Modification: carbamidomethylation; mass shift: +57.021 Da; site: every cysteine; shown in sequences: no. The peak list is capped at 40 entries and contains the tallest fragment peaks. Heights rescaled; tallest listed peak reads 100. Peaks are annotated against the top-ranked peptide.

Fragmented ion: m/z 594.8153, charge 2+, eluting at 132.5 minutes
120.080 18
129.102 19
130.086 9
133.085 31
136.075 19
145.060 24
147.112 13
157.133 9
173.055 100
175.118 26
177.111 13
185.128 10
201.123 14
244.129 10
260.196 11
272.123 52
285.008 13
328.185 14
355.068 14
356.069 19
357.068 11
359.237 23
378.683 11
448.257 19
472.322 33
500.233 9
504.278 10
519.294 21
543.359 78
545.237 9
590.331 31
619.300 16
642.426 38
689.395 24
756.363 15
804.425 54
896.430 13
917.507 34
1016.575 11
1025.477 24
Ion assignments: 147.112: y1 +K, 260.196: y2 +I, 448.257: y4 +GM, 519.294: y5 +A, 590.331: y6 +A, 689.395: y7 +V, 804.425: y8 +D, 917.507: y9 +L, 1016.575: y10 +V, 173.055: b1 +[Carbamyl]-E, 272.123: b2 +V, 500.233: b4 +LD, 129.102: y1-18, 130.086: y1-17, 145.060: a1, 244.129: a2, 328.185: internal VLD
Sequence: [Carbamyl]-EVLDVAAGMIK
Probability correct: 99%
Mods: carbamylation on the N-terminus; Monoisotopic mass: 1187.6220 Da; Explained intensity: 49%; Bonds covered: 9 of 10; Source protein: Methionine aminopeptidase 1 (METAP1, P53582); Organism: Homo sapiens; Neutral mass: 1187.616 Da

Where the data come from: Species: Homo sapiens. Digestion protease: trypsin. Spectra were acquired by HCD fragmentation.